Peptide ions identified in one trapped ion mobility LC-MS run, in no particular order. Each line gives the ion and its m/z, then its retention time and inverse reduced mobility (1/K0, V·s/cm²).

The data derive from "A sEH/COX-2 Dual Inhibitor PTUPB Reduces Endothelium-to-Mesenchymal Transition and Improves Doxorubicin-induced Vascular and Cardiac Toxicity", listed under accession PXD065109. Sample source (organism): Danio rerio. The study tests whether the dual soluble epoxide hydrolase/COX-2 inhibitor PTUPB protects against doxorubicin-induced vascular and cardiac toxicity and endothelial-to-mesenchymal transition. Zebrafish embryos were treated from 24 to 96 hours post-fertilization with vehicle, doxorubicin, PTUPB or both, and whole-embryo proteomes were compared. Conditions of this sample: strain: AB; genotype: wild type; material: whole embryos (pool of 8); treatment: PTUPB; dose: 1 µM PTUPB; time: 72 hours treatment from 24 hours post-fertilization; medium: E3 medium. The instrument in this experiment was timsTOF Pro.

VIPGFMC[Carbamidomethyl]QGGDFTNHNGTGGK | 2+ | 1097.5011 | 67.6 min | 1.207
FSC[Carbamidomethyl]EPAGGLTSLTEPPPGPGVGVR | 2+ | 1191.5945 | 60.5 min | 1.214
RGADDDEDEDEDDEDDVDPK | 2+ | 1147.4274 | 20.9 min | 1.089
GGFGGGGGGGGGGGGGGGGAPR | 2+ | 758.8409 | 19.9 min | 0.940
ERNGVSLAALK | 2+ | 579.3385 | 30.0 min | 0.866
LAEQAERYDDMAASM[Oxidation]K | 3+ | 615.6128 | 57.7 min | 0.850
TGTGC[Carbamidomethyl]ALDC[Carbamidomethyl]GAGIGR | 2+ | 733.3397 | 43.4 min | 0.935
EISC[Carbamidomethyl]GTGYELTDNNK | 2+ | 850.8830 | 41.9 min | 1.031
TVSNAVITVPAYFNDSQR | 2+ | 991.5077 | 61.2 min | 1.124
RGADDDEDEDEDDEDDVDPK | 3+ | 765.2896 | 21.0 min | 0.821
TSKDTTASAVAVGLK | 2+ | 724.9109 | 27.8 min | 0.987
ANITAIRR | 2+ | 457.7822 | 21.9 min | 0.796
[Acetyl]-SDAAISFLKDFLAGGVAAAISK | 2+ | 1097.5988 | 69.2 min | 1.249
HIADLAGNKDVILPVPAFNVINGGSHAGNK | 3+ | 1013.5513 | 68.7 min | 1.230
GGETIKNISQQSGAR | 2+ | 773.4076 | 22.7 min | 0.986
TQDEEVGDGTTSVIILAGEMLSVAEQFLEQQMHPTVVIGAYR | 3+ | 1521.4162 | 70.0 min | 1.235
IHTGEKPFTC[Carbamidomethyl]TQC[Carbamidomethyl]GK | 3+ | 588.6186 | 21.9 min | 0.805
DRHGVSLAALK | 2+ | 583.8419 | 28.3 min | 0.863
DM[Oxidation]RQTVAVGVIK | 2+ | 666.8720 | 29.6 min | 0.940
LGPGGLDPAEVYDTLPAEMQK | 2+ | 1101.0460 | 66.3 min | 1.187
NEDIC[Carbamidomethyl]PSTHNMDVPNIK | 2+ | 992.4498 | 61.1 min | 1.113
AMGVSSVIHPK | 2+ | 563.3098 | 29.4 min | 0.889
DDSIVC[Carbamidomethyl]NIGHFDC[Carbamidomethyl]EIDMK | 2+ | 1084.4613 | 67.4 min | 1.172
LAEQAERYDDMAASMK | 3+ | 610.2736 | 61.4 min | 0.851
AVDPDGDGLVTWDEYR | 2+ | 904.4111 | 58.7 min | 1.060
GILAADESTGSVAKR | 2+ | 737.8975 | 62.8 min | 1.036
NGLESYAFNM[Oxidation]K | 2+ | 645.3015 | 53.4 min | 0.910
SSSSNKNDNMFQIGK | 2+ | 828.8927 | 29.3 min | 1.021
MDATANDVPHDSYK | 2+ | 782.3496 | 24.2 min | 0.994
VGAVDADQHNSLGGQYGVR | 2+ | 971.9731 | 59.6 min | 1.167